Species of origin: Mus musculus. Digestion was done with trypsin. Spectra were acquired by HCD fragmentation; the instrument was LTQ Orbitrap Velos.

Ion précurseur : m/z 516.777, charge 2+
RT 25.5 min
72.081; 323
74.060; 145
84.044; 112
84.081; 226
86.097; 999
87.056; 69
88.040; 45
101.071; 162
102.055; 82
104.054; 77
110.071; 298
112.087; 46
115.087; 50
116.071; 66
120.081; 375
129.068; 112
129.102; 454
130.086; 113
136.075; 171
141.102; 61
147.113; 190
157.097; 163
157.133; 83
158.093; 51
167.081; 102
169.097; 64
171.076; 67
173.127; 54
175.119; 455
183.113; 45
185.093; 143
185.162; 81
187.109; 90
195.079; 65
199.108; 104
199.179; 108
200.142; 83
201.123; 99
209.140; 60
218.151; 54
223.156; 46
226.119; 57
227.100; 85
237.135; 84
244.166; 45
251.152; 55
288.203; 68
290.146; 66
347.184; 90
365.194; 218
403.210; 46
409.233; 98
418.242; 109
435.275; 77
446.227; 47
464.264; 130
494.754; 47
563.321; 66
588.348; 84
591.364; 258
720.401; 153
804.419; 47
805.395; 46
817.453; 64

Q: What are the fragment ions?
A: y1 +R = 175.119; y2 +L = 288.203; y3 +F = 435.275; y5 +GV = 591.364; y6 +E = 720.401; y7 +P = 817.453; y7(2+) = 409.233; b2 +GA = 129.068; y1-17 = 158.093; y3-17 = 418.242; a2 = 101.071; int. GV-28 = 129.102; int. GV = 157.097; int. SP-18 = 167.081; int. SP = 185.093; V immonium = 72.081; E-18 immonium = 84.044; L/I immonium = 86.097; E immonium = 102.055; R-17 immonium = 112.087; F immonium = 120.081

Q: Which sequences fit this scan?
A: GASPEGVFLR [99%]
Probably mixed in: NLHVVFTM(ox)NPSSEGLKDR, charge 4, m/z 515.76; its peaks: y2 = 290.146; b3 = 365.194; b4 = 464.264; y5 = 588.348; y7 = 804.419